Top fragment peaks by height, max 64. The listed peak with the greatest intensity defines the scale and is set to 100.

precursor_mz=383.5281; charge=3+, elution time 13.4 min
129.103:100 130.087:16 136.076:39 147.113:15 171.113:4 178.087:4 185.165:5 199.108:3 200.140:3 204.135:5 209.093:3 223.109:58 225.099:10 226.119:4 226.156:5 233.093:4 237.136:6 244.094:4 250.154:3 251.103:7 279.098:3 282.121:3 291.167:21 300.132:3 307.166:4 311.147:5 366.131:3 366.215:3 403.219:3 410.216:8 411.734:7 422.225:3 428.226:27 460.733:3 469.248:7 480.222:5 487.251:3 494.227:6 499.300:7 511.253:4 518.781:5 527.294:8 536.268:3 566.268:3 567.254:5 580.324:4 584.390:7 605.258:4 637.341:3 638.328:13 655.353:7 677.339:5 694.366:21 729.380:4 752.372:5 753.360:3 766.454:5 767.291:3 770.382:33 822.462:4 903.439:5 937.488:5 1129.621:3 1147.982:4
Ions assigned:
129.103,y1-H2O
136.076,immonium Y
770.382,y7
428.226,y4
291.167,y3
130.087,y1-NH3
147.113,y1
638.328,y6-NH3
527.294,y5
410.216,y4-H2O
655.353,y6
494.227,b4
480.222,internal DQVH
204.135,y2
752.372,y7-H2O
605.258,b5-NH3
366.131,internal SYD
199.108,b2-NH3
753.360,y7-NH3
282.121,internal HSG
637.341,y6-H2O
Best hit: KSYDQVHSGK - very strong, 99%
Modifications: none | Chemical formula: C49H77N15O17 | Precursor mass error: +0.2 ppm | Bond coverage: 7 of 9 | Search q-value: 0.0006 | Protein: Peroxisomal acyl-coenzyme A oxidase 1 (ACOX1, Q15067) | Protein positions: 437-446 | Protein's organism: Homo sapiens | Order taken from the database: K1-Y3

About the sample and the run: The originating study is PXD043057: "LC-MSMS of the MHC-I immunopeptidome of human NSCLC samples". Biological source: Homo sapiens. Conditions of this sample: material: lung tumor tissue; clinical group: non-small cell lung carcinoma; extract: MHC class I immunoprecipitation (W6/32), eluted peptides. Enzyme: none (no digestion step). Data acquired on orbitrap.